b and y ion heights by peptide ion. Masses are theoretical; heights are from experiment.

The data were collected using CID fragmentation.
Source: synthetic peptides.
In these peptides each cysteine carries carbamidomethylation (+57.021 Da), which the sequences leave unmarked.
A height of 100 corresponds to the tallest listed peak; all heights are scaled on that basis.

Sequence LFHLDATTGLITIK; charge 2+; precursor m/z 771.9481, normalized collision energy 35
260.197[1.0] [y2] / 261.160[0.6] [b2] / 361.245[5.2] [y3] / 373.245[0.4] [y7++] / 398.219[21.9] [b3] / 474.329[4.2] [y4]
511.303[10.1] [b4] / 535.287[1.3] [b10++] / 587.413[1.4] [y5] / 591.830[0.8] [b11++] / 626.330[11.7] [b5] / 641.872[100.0] [y12++]
642.353[100.0] [b12++] / 644.434[8.2] [y6] / 697.367[10.5] [b6] / 715.406[10.0] [y13++] / 745.482[9.5] [y7] / 798.414[5.0] [b7]
846.529[13.6] [y8] / 899.462[3.1] [b8] / 917.567[15.4] [y9] / 956.484[1.6] [b9] / 1032.594[48.6] [y10] / 1069.568[7.8] [b10]
1145.678[30.6] [y11] / 1182.652[9.9] [b11] / 1282.737[3.9] [y12] / 1283.699[4.1] [b12] / 1396.783[2.9] [b13]

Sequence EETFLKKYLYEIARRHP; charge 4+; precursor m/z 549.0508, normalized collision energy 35
189.115[0.1] [y4+++] / 205.119[0.3] [y3++] / 212.794[0.8] [y5+++] / 253.130[0.8] [y2] / 259.092[0.8] [b2] / 283.169[0.5] [y4++]
293.503[0.4] [y7+++] / 347.187[0.6] [b8+++] / 360.140[0.2] [b3] / 375.230[20.6] [y6++] / 385.552[0.8] [y9+++] / 409.231[0.6] [y3]
438.745[0.9] [b7++] / 439.907[26.6] [y10+++] / 482.605[15.9] [y11+++] / 507.209[1.1] [b4] / 520.277[100.0] [b8++] / 521.283[48.1] [y8++]
543.624[0.6] [b13+++] / 562.998[22.5] [y13+++] / 565.332[0.1] [y4] / 576.819[0.8] [b9++] / 577.825[42.6] [y9++] / 595.658[0.4] [b14+++]
620.293[0.3] [b5] / 636.369[2.1] [y5] / 645.704[36.3] [y15+++] / 647.691[4.5] [b15+++] / 658.350[0.8] [b10++] / 659.357[47.4] [y10++]
688.718[3.5] [y16+++] / 693.378[13.0] [b16+++] / 722.872[0.7] [b11++] / 723.404[12.1] [y11++] / 748.388[0.5] [b6] / 779.414[0.1] [b12++]
787.452[1.2] [y12++] / 843.994[0.3] [y13++] / 876.483[1.3] [b7] / 878.495[0.2] [y7] / 917.528[0.1] [y14++] / 968.052[0.1] [y15++]
971.033[0.1] [b15++] / 1041.559[0.1] [y8] / 1152.630[0.1] [b9] / 1317.706[0.1] [y10]

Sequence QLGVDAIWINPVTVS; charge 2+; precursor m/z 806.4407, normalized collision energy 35
242.150[2.2] [b2] / 306.166[3.1] [y3] / 398.240[3.6] [b4] / 405.234[1.0] [y4] / 502.287[36.2] [y5] / 513.267[15.8] [b5]
584.304[10.0] [b6] / 616.330[63.3] [y6] / 697.388[100.0] [b7] / 729.414[11.6] [y7] / 883.467[10.9] [b8] / 915.493[90.3] [y8]
996.551[81.6] [b9] / 1028.578[7.0] [y9] / 1099.615[10.9] [y10] / 1110.594[36.3] [b10] / 1207.647[2.9] [b11] / 1214.642[2.4] [y11]
1306.715[16.4] [b12] / 1313.710[2.7] [y12] / 1370.731[4.5] [y13] / 1407.763[8.4] [b13] / 1506.832[0.3] [b14]

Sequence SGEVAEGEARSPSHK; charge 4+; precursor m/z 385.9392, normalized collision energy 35
124.406[0.1] [y3+++] / 145.061[4.8] [b2] / 147.113[0.9] [y1] / 186.106[0.5] [y3++] / 234.632[0.6] [y4++] / 261.480[0.8] [y7+++]
274.103[12.6] [b3] / 278.148[1.6] [y5++] / 284.172[0.5] [y2] / 304.495[2.9] [y8+++] / 323.502[43.8] [y9+++] / 356.198[3.7] [y6++]
366.516[18.3] [y10+++] / 371.204[5.1] [y3] / 373.172[36.5] [b4] / 390.195[1.2] [y11+++] / 391.717[12.2] [y7++] / 423.218[14.6] [y12+++]
444.209[26.8] [b5] / 456.238[20.9] [y8++] / 465.548[3.5] [b14+++] / 466.232[3.8] [y13+++] / 468.257[2.6] [y4] / 484.749[100.0] [y9++]
485.239[67.4] [y14+++] / 537.247[1.3] [b11++] / 549.270[57.7] [y10++] / 555.289[3.1] [y5] / 573.251[6.6] [b6] / 584.789[4.2] [y11++]
585.773[1.1] [b12++] / 629.289[0.1] [b13++] / 630.273[1.0] [b7] / 634.323[1.3] [y12++] / 759.316[0.3] [b8]

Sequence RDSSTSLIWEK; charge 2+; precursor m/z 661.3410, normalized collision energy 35
272.135[3.4] [b2] / 276.155[10.8] [y2] / 317.643[0.2] [b6++] / 359.167[1.1] [b3] / 374.185[2.3] [b7++] / 388.221[0.6] [y6++]
430.727[2.3] [b8++] / 446.199[1.7] [b4] / 462.235[41.1] [y3] / 482.261[0.6] [y8++] / 523.767[9.0] [b9++] / 525.777[0.7] [y9++]
547.247[3.5] [b5] / 575.319[14.5] [y4] / 583.290[0.7] [y10++] / 588.288[5.6] [b10++] / 634.279[9.0] [b6] / 688.403[2.6] [y5]
747.363[27.1] [b7] / 775.435[2.5] [y6] / 860.447[100.0] [b8] / 876.483[2.0] [y7] / 963.515[1.7] [y8] / 1046.526[43.5] [b9]
1050.547[6.5] [y9] / 1165.573[2.5] [y10] / 1175.569[42.9] [b10]

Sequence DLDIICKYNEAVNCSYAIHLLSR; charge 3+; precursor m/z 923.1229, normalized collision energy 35
262.151[2.7] [y2] / 313.193[6.2] [y5++] / 344.145[25.7] [b3] / 375.235[12.7] [y3] / 405.253[6.6] [y7++] / 457.229[25.0] [b4]
488.319[33.4] [y4] / 511.255[0.5] [b8++] / 530.301[4.7] [y9++] / 568.276[5.9] [b9++] / 570.313[13.6] [b5] / 610.316[11.1] [y10++]
625.378[89.4] [y5] / 632.798[12.2] [b10++] / 667.338[38.1] [y11++] / 668.316[20.2] [b11++] / 716.872[18.1] [y12++] / 717.850[18.2] [b12++]
730.344[29.1] [b6] / 738.462[55.6] [y6] / 752.390[21.9] [y13++] / 774.872[10.2] [b13++] / 809.499[98.8] [y7] / 854.887[18.2] [b14++]
858.439[45.7] [b7] / 873.933[37.7] [y15++] / 898.403[23.2] [b15++] / 955.465[36.6] [y16++] / 972.562[44.4] [y8] / 979.935[6.8] [b16++]
1015.453[8.8] [b17++] / 1019.512[38.2] [y17++] / 1021.502[14.6] [b8] / 1059.595[48.8] [y9] / 1071.995[6.7] [b18++] / 1099.528[100.0] [y18++]
1135.545[19.3] [b9] / 1140.525[31.1] [b19++] / 1156.070[80.0] [y19++] / 1197.067[19.9] [b20++] / 1212.612[8.4] [y20++] / 1219.625[32.5] [y10]
1253.609[26.9] [b21++] / 1264.588[17.1] [b10] / 1270.125[26.2] [y21++] / 1297.125[1.2] [b22++] / 1326.667[1.9] [y22++] / 1333.668[54.7] [y11]
1335.625[27.7] [b11] / 1432.737[16.7] [y12] / 1434.693[29.5] [b12] / 1503.774[4.8] [y13] / 1548.736[5.6] [b13] / 1632.816[1.7] [y14]
1708.767[1.7] [b14] / 1746.859[4.5] [y15] / 1795.799[2.3] [b15]